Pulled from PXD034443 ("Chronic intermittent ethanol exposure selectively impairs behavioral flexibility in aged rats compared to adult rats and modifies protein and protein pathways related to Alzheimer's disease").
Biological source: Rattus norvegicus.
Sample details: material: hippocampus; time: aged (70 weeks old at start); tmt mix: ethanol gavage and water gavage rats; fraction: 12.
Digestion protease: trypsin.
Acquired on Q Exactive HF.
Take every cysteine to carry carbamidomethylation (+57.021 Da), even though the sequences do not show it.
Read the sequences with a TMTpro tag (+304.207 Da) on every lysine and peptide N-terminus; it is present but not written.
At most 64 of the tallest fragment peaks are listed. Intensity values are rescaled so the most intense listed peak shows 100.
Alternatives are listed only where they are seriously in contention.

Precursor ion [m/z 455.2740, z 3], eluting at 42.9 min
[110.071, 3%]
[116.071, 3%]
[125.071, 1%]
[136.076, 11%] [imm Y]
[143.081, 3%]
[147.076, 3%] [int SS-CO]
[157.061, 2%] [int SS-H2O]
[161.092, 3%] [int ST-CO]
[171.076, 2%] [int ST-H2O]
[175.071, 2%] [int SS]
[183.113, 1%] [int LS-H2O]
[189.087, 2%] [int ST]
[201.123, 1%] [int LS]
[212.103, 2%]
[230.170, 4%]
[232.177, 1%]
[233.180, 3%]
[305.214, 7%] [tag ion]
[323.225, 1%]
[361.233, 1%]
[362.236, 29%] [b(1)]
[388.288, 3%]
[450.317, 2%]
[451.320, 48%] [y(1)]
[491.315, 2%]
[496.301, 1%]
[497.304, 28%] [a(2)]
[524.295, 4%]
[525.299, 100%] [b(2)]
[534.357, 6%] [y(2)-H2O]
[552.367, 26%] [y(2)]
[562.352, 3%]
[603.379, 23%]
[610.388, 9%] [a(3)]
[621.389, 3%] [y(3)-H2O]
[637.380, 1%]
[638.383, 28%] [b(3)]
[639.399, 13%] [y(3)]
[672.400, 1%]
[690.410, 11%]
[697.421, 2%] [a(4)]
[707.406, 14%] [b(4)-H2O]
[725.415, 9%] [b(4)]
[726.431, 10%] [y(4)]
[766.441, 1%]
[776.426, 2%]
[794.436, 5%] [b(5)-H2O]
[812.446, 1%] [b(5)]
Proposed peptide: GYLSSTK - 0.99
Chemical formula: C49[13C]14H104N10[15N]4O18
Monoisotopic mass: 1362.8004 Da
Mass error: -0.2 ppm
Bond coverage: 6 of 6
From protein: Reticulon-3 (Rtn3, Q6RJR6)
Protein's organism: Rattus norvegicus
Measured neutral mass: 1362.800 Da
Order taken from the database: none